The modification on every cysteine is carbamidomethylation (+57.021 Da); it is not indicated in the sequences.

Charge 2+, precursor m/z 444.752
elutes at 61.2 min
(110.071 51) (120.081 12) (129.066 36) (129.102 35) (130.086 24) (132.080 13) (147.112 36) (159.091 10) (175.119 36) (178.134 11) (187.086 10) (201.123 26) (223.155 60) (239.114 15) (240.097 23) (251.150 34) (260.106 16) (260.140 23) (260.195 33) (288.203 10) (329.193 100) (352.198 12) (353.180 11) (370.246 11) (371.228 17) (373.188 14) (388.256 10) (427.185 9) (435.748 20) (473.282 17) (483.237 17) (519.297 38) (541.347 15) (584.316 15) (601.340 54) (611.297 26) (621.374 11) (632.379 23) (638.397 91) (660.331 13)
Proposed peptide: QQIMQLK
How sure: confident
Modified residues: none
Molecular formula: C38H69N11O11S
Matched intensity: 35%
Backbone bonds with an ion: 5 of 6
Protein match: Glypican-1 (Gpc1, Q9QZF2)
Species: Mus musculus
Order not fixed by the main ion series: none
Peak annotations: y1 at 147.11 | y2 at 260.20 | y3 at 388.26 | y4 at 519.30 | y5 at 632.38 | y1-H2O at 129.10 | y1-NH3 at 130.09 | y3-H2O at 370.25 | y3-NH3 at 371.23 | b2-H2O at 239.11 | b2-NH3 at 240.10 | b3-H2O at 352.20 | b3-NH3 at 353.18 | b4-H2O at 483.24 | b5-H2O at 611.30 | precursor-H2O^2 at 435.75 | int QIM at 373.19

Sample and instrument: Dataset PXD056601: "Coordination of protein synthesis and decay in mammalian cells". Sample organism: Mus musculus. Digestion: trypsin. Recorded with HCD fragmentation (instrument: Orbitrap Exploris 480).